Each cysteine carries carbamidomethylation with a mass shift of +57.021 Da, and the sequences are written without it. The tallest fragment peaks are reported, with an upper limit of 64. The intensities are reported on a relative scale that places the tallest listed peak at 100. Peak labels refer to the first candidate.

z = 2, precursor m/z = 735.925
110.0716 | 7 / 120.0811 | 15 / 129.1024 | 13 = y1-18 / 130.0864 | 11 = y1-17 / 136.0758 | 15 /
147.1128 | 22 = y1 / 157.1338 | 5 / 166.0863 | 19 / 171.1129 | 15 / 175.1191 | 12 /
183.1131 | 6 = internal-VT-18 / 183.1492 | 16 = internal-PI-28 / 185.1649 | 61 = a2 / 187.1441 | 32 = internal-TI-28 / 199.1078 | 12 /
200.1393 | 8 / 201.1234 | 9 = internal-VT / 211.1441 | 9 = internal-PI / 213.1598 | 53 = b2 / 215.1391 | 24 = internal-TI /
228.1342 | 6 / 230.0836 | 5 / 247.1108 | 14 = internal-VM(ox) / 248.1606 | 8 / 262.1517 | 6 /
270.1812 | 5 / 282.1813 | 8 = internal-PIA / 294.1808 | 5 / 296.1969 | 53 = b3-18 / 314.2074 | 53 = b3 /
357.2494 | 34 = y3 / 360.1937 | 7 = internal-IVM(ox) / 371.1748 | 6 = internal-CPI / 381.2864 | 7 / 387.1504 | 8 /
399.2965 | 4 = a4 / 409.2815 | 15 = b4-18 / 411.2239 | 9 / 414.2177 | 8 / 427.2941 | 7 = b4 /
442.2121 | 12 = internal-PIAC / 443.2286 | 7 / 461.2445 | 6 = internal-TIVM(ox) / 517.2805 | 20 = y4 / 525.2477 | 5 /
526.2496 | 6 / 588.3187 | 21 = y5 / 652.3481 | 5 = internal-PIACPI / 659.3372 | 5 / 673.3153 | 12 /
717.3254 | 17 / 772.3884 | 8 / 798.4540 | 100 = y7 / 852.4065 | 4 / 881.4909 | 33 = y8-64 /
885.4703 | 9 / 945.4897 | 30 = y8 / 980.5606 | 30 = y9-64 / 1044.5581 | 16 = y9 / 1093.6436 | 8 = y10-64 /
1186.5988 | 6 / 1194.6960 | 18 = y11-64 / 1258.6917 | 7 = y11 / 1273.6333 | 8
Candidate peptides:
#1 LVTIVM(ox)PIACPIK (prob. 99%)
PTMs: oxidation on M6 | Elemental formula: C67H119N15O17S2 | Calculated mass: 1469.8350 Da | Matched intensity: 74% | Precursor neutral mass: 1469.835 Da

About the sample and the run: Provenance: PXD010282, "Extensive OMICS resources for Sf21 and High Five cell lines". The study covers Spodoptera frugiperda and Trichoplusia ni. Recorded for this sample: strain: Sf21; material: cells; extract: tryptic peptides, high pH reversed-phase prefractionated; method: MaxQuant Andromeda peak list, HCD FTMS. The protease used was trypsin. These are deconvoluted peaks, so an ion of higher charge, the precursor included, can appear at its 1+ m/z.